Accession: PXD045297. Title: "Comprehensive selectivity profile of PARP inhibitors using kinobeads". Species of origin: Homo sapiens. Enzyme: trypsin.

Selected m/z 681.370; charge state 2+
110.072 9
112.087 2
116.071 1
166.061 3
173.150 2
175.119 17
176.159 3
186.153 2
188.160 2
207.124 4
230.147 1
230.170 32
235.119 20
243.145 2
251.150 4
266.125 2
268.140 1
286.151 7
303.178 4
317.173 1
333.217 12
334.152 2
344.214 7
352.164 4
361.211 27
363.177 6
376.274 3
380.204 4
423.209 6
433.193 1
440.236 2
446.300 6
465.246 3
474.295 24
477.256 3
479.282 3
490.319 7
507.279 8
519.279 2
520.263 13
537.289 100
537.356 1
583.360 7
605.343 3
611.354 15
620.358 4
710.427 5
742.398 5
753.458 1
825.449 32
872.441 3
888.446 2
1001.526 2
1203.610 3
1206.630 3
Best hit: (+229.16)-MLHVDPHQR (0.99)
Modified residues: a TMT 6/10/11-plex tag on the N-terminus; Formula: C56[13C]4H97N18[15N]O15S; Calculated monoisotopic mass: 1360.7237 Da; Intensity explained: 82%; Cleavages seen: 8 of 8
Assignments:
y1	175.119
y2	303.178
y3	440.236
y4	537.289
y7	888.446
y8	1001.526
b1	361.211
b2	474.295
b3	611.354
b4	710.427
b5	825.449
y2-NH3	286.151
y3-NH3	423.209
y4-H2O	519.279
y4-NH3	520.263
a1	333.217
a2	446.300
a3	583.360
int(PH-CO)	207.124
int(PH)	235.119
int(LH)	251.150
int(HQ)	266.125
int(HVD)	352.164
int(PHQ)	363.177
int(LHVD)	465.246
Imm-H	110.072
Imm-R-NH3	112.087
whole tag	230.170